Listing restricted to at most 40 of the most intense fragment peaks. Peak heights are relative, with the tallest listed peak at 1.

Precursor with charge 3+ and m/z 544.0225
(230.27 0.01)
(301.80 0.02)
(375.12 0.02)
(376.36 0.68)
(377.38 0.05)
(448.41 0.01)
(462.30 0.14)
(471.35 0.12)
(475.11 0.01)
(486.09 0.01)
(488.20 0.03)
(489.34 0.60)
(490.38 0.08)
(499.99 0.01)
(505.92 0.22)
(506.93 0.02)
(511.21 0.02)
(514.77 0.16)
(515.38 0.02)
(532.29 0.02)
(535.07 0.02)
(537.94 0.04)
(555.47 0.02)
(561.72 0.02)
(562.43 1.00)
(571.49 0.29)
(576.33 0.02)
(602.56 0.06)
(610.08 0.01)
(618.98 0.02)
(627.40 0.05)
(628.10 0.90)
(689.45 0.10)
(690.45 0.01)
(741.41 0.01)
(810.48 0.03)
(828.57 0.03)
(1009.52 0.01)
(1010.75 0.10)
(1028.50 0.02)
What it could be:
1) [TMT6plex]-ILVADSLSLLK[TMT6plex] (confidence 99%)
PTMs: a TMT 6/10/11-plex tag on the N-terminus and a TMT 6/10/11-plex tag on K11
Chemical formula: C70[13C]8H138N14[15N]2O20
Calculated monoisotopic mass: 1629.0482 Da
Precursor error: -1.6 ppm
Intensity explained: 91%
Bond coverage: 5 of 10
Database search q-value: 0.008
Observed mass: 1629.046 Da
Order taken from the database: I1-S6
What each peak is: 376.36 (y1), 377.38 (y1 13C), 462.30 (b7-18(2+)), 471.35 (b7(2+) or y2-18), 489.34 (y2), 490.38 (y2 13C), 505.92 (b8-18(2+)), 514.77 (b8(2+)), 562.43 (b9-18(2+)), 571.49 (b9(2+)), 602.56 (y3), 628.10 (b10(2+)), 689.45 (y4), 690.45 (y4 13C), 810.48 (b6-18), 828.57 (b6), 1010.75 (b8-18)

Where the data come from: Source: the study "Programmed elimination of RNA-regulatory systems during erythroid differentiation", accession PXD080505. Organisms in this study: Homo sapiens and Mus musculus. The sample: material: sorted blood reticulocytes; method: TMT multiplexed, SPS-MS3 with FAIMS; fraction: BPRP fraction 10. Digest: trypsin. Note that fragmentation was by CID. Fragment m/z values are accurate only to about 0.5.